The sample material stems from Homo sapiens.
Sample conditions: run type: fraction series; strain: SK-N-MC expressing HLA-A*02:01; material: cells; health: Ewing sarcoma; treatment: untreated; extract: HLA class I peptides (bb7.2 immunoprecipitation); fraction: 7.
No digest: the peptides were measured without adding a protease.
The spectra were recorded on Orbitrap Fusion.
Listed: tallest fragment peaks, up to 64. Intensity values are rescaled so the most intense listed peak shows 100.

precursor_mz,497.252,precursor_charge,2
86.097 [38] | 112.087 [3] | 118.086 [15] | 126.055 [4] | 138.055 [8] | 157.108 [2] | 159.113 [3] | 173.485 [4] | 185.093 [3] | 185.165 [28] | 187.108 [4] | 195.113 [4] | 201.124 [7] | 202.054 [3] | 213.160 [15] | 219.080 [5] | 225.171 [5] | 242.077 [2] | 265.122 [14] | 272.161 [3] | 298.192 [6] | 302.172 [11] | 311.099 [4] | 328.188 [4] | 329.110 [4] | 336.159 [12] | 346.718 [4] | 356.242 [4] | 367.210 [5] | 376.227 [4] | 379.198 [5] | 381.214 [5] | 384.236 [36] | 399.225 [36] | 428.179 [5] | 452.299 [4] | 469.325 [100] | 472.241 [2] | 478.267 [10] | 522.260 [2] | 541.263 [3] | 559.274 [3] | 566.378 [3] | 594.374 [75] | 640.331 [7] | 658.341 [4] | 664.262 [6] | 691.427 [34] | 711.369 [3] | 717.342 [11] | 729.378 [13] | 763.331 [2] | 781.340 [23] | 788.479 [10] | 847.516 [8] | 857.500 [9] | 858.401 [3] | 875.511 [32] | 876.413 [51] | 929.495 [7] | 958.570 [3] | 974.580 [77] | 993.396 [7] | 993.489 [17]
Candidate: VIDGSSVAM[Oxidation]V (confidence 0.99)
PTMs: oxidation on M9
Cleavages seen: 7 of 9
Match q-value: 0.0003
Neutral mass: 992.489 Da
Residues the ladder does not order: V1-I2, G4-S5
Labelled peaks:
86.097	immonium L/I
118.086	y1
185.165	a2
201.124	y2-CH4SO
213.160	b2
265.122	y2
272.161	y3-CH4SO
328.188	b3
336.159	y3
472.241	b5
522.260	y5
541.263	b6-H2O
559.274	b6
640.331	b7-H2O
658.341	b7
711.369	b8-H2O
717.342	y8-CH4SO
729.378	b8
763.331	y8-H2O
781.340	y8
858.401	b9-H2O
876.413	b9
993.489	prec
Another precursor seems to contribute: RINIPPPSV (2+, m/z 496.80): y3 302.172, b3 384.236, y4 399.225, b5 594.374, b6 691.427, b7 788.479, b8 875.511